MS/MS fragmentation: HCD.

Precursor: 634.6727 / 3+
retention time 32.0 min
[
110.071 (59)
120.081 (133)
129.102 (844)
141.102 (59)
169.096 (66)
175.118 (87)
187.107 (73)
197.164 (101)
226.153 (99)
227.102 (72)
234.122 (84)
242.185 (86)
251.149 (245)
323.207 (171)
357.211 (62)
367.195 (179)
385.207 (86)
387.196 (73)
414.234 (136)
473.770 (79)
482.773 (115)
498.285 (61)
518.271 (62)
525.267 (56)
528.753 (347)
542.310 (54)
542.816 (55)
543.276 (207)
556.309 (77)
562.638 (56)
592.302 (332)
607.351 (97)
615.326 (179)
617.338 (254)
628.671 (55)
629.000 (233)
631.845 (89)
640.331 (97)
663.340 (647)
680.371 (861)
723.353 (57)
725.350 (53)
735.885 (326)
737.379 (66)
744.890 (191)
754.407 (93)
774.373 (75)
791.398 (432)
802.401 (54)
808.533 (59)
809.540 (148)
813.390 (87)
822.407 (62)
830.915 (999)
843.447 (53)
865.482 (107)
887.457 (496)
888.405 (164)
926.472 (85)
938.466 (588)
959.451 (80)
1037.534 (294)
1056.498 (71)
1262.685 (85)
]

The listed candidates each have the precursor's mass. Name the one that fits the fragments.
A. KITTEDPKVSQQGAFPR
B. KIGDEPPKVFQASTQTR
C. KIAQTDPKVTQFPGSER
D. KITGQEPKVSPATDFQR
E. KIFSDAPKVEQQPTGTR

B (KIGDEPPKVFQASTQTR).

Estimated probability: 0.99
Peak annotations: 175.12 y1; 592.30 y5; 663.34 y6; 791.40 y7; 938.47 y8; 1037.53 y9; 1262.69 y11; 631.85 y11²⁺; 680.37 y12²⁺; 744.89 y13²⁺; 802.40 y14²⁺; 830.92 y15²⁺; 887.46 y16²⁺; 242.19 b2; 414.23 b4; 543.28 b5; 640.33 b6; 737.38 b7; 865.48 b8; 482.77 b9²⁺; 556.31 b10²⁺; 387.20 y3-NH3; 774.37 y7-NH3; 735.89 y13-H2O²⁺; 822.41 y15-NH3²⁺; 141.10 b3-H2O²⁺; 525.27 b5-H2O; 473.77 b9-H2O²⁺; 628.67 prec-H2O³⁺; 629.00 prec-NH3³⁺; 226.15 internal-PK; 227.10 internal-EP; 323.21 internal-PPK; 120.08 immonium F